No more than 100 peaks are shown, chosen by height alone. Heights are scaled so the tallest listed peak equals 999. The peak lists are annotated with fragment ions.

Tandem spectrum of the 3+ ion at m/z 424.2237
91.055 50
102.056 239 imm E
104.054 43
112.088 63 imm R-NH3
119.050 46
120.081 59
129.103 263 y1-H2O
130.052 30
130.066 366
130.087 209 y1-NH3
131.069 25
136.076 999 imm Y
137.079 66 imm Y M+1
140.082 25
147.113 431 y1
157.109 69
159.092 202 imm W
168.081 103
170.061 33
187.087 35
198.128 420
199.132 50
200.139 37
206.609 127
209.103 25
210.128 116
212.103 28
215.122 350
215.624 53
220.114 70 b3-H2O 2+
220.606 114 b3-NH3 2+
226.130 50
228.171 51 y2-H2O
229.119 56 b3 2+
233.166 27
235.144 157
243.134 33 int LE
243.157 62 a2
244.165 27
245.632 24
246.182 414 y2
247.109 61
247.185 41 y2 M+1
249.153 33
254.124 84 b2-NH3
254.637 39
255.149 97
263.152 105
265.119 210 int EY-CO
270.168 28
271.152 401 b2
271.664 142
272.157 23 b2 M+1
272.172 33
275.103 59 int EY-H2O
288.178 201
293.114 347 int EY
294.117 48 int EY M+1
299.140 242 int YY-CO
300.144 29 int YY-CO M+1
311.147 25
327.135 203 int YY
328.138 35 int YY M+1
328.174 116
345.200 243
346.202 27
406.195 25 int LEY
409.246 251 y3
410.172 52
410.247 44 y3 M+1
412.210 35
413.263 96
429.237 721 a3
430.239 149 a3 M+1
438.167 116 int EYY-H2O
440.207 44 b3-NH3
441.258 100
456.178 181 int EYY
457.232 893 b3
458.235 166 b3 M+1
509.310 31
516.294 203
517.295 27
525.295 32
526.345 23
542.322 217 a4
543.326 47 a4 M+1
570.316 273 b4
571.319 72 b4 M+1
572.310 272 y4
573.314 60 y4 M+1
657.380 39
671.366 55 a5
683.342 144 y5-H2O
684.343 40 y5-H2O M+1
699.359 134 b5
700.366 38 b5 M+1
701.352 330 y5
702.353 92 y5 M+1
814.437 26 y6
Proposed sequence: RNWLEYYVK (0.99)
PTMs: none; Calculated mass: 1269.6506 Da; Explained intensity: 69%; Cleavages seen: 7 of 8; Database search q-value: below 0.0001; Neutral mass: 1269.649 Da; Order not fixed by the main ion series: R1-N2

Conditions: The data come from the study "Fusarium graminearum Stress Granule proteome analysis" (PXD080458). The sample analysed here came from Fusarium graminearum. The sample: extract: stress granule-enriched fraction. Proteins were digested with trypsin. These spectra were measured on Q Exactive.